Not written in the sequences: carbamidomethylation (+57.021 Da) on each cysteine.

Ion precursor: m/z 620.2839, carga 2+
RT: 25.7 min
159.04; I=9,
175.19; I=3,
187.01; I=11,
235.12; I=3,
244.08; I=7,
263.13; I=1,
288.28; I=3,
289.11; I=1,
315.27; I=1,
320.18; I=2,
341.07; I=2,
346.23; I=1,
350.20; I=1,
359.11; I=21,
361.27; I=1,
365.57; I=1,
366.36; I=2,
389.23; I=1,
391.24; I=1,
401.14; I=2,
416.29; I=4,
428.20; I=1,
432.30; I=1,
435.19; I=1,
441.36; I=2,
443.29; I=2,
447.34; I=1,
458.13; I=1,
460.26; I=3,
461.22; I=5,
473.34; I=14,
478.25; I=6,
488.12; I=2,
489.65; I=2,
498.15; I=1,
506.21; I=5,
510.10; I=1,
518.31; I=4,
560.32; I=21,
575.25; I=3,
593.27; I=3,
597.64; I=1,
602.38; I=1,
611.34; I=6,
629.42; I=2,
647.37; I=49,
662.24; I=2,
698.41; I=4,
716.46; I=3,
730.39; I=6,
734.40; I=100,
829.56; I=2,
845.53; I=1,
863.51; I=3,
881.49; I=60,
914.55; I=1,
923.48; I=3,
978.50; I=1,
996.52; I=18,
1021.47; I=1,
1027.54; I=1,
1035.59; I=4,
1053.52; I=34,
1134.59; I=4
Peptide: DAGDFSSSGGAIR
Assignment confidence: high
Mods: none; Theoretical neutral mass: 1238.5527 Da; Matched intensity: 85%; Observed mass: 1238.553 Da; Order not fixed by the main ion series: D1-A2, G10-A11
Fragment matches:
159.04; I=9 <a2+>,
175.19; I=3 <y1+>,
187.01; I=11 <b2+>,
235.12; I=3 <unknown>,
244.08; I=7 <b3+>,
263.13; I=1 <unknown>,
288.28; I=3 <y2+>,
289.11; I=1 <unknown>,
315.27; I=1 <unknown>,
320.18; I=2 <unknown>,
341.07; I=2 <unknown>,
346.23; I=1 <unknown>,
350.20; I=1 <unknown>,
359.11; I=21 <b4+>,
361.27; I=1 <unknown>,
365.57; I=1 <unknown>,
366.36; I=2 <unknown>,
389.23; I=1 <unknown>,
391.24; I=1 <unknown>,
401.14; I=2 <unknown>,
416.29; I=4 <y4+>,
428.20; I=1 <unknown>,
432.30; I=1 <unknown>,
435.19; I=1 <unknown>,
441.36; I=2 <y9++>,
443.29; I=2 <unknown>,
447.34; I=1 <unknown>,
458.13; I=1 <unknown>,
460.26; I=3 <unknown>,
461.22; I=5 <unknown>,
473.34; I=14 <y5+>,
478.25; I=6 <a5+>,
488.12; I=2 <b5-H2O+>,
489.65; I=2 <unknown>,
498.15; I=1 <unknown>,
506.21; I=5 <b5+>,
510.10; I=1 <unknown>,
518.31; I=4 <y11-H2O++>,
560.32; I=21 <y6+>,
575.25; I=3 <b6-H2O+>,
593.27; I=3 <b6+>,
597.64; I=1 <unknown>,
602.38; I=1 <unknown>,
611.34; I=6 <p-H2O++>,
629.42; I=2 <y7-H2O+>,
647.37; I=49 <y7+>,
662.24; I=2 <unknown>,
698.41; I=4 <unknown>,
716.46; I=3 <y8-H2O+>,
730.39; I=6 <unknown>,
734.40; I=100 <y8+>,
829.56; I=2 <unknown>,
845.53; I=1 <unknown>,
863.51; I=3 <y9-H2O+>,
881.49; I=60 <y9+>,
914.55; I=1 <unknown>,
923.48; I=3 <unknown>,
978.50; I=1 <unknown>,
996.52; I=18 <y10+>,
1021.47; I=1 <unknown>,
1027.54; I=1 <unknown>,
1035.59; I=4 <y11-H2O+>,
1053.52; I=34 <y11+>,
1134.59; I=4 <unknown>

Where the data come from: Sample details: run type: fraction series; organism: Candidatus Nanohaloarchaeum antarcticus with Halorubrum lacusprofundi (enrichment co-culture); material: cells (whole cell protein extract); extract: SDS-PAGE gel slice, in-gel trypsin digest; fraction: gel slice below 52 kDa. The protease here was trypsin. These spectra were measured on Orbitrap Fusion Lumos. Fragment m/z values are accurate only to about 0.5.